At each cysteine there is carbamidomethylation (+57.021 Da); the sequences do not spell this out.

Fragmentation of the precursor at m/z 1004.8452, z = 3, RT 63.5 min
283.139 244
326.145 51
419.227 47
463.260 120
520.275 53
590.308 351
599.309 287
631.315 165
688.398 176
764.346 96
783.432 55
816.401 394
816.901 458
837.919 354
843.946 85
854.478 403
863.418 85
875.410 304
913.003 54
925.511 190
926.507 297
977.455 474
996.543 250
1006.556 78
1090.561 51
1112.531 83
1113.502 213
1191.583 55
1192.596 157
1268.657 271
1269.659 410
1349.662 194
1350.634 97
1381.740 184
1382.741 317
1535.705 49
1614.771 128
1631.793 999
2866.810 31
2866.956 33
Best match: KALAAQEAAAANSAIPGQGTTINVEDTSGAGK
Confidence: 90%
Lower-ranked matches: none
Elemental formula: C125H210N38O48
Mass error: -0.7 ppm
Bond coverage: 15 of 31
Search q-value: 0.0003
From protein: Ras-related protein RABA2d (RABA2D, Q9FIF9)
Position in protein: 180-211
Organism: Arabidopsis thaliana
Neutral mass: 3011.514 Da
Marked peaks:
internal PGQ: 283.14
y5: 419.23
b10++: 463.26
y6: 520.28
b13-H2O++: 590.31
b13++: 599.31
y8: 764.35
b8: 783.43
y17++: 816.40
y17++ iso1: 816.90
b9: 854.48
y9: 863.42
b10: 925.51
y10: 977.46
b11: 996.54
y12: 1191.58
b14: 1268.66
b14 iso1: 1269.66
y14: 1349.66
y29++: 1350.63
b15: 1381.74
y17-NH3: 1614.77
y17: 1631.79

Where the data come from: The sample was obtained from Arabidopsis thaliana. The sample: strain: Col-0; material: roots; treatment: naphthyl acetic acid; dose: 5 µM; time: 3 days after treatment (17 days growth); medium: 0.3x Murashige and Skoog, 1% sucrose, liquid; extract: anti-GFP co-immunoprecipitation of crosslinked microsomes. Proteins were proteolysed with trypsin. The instrument in this experiment was Q Exactive.